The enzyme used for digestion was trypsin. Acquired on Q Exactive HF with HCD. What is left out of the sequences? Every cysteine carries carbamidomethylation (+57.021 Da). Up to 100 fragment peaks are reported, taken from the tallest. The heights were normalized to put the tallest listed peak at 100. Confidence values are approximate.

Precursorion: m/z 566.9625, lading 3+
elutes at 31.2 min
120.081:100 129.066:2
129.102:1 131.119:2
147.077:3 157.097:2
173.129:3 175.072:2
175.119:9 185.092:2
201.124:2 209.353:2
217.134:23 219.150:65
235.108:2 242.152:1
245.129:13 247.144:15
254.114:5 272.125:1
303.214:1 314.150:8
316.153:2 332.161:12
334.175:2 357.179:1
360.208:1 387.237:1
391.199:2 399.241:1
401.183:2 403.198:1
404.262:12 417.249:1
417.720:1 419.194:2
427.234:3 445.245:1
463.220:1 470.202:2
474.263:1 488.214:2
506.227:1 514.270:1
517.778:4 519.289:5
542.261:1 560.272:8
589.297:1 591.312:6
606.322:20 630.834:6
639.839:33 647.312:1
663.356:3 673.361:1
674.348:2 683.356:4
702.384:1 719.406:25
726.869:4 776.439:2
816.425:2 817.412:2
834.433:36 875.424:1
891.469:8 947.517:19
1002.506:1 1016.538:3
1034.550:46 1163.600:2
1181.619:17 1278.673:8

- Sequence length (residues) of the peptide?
  The peptide has 15 residues.

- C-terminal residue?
  R = arginine.

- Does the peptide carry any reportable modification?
  No, none.

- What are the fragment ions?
  y1 +R	175.119
y2 +K	303.214
y3 +T	404.262
y4 +D	519.289
y5 +S	606.322
y6 +L	719.406
y6++	360.208
y7 +D	834.433
y7++	417.720
y8 +L	947.517
y8++	474.263
y9 +S	1034.550
y9++	517.778
y10 +F	1181.619
y10++	591.312
y11 +P	1278.673
y11++	639.839
y12++ +S	683.356
y13++ +S	726.869
b2 +FV	247.144
b3 +S	334.175
y3-NH3	387.237
y5-NH3	589.297
y6-NH3	702.384
y7-H2O	816.425
y7-NH3	817.412
y9-H2O	1016.538
y10-H2O	1163.600
y11-H2O++	630.834
y12-H2O++	674.348
b4-H2O	403.198
a2	219.150
internal-SS-CO	147.077
internal-SP-CO	157.097
internal-SL-CO	173.129
internal-SS	175.072
internal-SP	185.092
internal-SL	201.124
internal-PF-CO	217.134
internal-FS	235.108
internal-PF	245.129
internal-SSP-H2O	254.114
internal-SSP	272.125
internal-SPF-H2O	314.150
internal-SLD	316.153
internal-SPF	332.161
internal-SSPF	419.194
internal-PFSL	445.245
internal-FSLD	463.220
internal-PFSLD	560.272
internal-PFSLDL	673.361
imm. F	120.081

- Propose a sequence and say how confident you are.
  FVSSPFSLDLSDTKR, very strong, 99%
Likely interfering peptide: LQDIFNNLR, 2+, precursor 566.81. Ions: b2 242.152, b3 357.179, y5 663.356, y6 776.439, y7 891.469